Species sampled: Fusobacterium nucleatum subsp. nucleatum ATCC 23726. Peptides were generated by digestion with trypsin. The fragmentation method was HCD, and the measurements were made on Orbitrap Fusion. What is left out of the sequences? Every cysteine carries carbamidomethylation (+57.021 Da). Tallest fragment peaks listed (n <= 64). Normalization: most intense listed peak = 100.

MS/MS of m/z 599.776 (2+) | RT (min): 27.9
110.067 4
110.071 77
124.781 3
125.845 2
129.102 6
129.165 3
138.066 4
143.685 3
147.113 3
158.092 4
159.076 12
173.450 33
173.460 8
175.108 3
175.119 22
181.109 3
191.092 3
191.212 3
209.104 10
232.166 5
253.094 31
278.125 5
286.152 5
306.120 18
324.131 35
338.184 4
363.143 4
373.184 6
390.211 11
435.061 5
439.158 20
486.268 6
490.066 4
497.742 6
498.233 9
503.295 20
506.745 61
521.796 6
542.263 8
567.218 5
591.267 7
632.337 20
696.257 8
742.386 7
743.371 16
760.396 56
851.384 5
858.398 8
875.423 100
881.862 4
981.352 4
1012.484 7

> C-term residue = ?
Arginine, written R.

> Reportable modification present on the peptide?
Yes, this peptide carries deamidation on N4.

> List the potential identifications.
DAHN[+0.9840]QELSQR
Reliability: 0.99

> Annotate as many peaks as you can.
110.071 = imm. H | 158.092 = y1-NH3 | 159.076 = a2 | 175.119 = y1 | 181.109 = internal AH-CO | 209.104 = internal AH | 253.094 = internal HN[+0.9840] | 286.152 = y2-NH3 | 306.120 = b3-H2O | 324.131 = b3 | 373.184 = y3-NH3 | 390.211 = y3 | 439.158 = b4 | 486.268 = y4-NH3 | 497.742 = y8-H2O^2 | 498.233 = y8-NH3^2 | 503.295 = y4 | 506.745 = y8^2 | 542.263 = y9^2 | 567.218 = b5 | 591.267 = p-NH3^2 | 632.337 = y5 | 696.257 = b6 | 742.386 = y6-H2O | 743.371 = y6-NH3 | 760.396 = y6 | 858.398 = y7-NH3 | 875.423 = y7 | 1012.484 = y8

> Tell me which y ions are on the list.
y1, y3, y4, y5, y6, y7, y8 and y9.

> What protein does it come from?
OmpA family protein (pdsO, D5REW7), residues 146 to 155.

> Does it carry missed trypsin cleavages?
The peptide contains none.